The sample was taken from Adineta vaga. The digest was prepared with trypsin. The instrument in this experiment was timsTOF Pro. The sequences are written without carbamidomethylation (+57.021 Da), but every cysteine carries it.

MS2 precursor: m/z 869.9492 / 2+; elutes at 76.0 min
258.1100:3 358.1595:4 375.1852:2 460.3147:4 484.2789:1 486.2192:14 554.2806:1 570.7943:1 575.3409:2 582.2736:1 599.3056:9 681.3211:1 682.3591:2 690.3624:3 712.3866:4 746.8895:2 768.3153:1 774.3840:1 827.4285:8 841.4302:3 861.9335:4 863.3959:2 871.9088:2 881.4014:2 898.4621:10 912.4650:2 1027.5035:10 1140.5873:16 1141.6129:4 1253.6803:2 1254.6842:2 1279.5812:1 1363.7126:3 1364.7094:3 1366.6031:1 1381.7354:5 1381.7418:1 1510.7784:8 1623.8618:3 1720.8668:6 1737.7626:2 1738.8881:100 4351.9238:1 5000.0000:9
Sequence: DLEQILEAHDDSLLK
How sure: 0.99
Formula: C75H123N19O28
Monoisotopic mass: 1737.8785 Da
Precursor error: +3.1 ppm
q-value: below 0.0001
Neutral mass: 1737.884 Da
Order not shown by the fragments: L13-K15
Fragment matches:
int. EQ 258.1100
b3 358.1595
y4 460.3147
int. LEQI 484.2789
b4 486.2192
y10(2+) 570.7943
y5 575.3409
b5-NH3 582.2736
b5 599.3056
y12-H2O(2+) 682.3591
y6 690.3624
b6 712.3866
y13-H2O(2+) 746.8895
y7 827.4285
b7 841.4302
y8 898.4621
b8 912.4650
y9 1027.5035
y10 1140.5873
y11 1253.6803
y11 isotope 1254.6842
b11 1279.5812
y12-H2O 1363.7126
y12-NH3 1364.7094
b12 1366.6031
y12 1381.7354
y13 1510.7784
y14 1623.8618
parent 1738.8881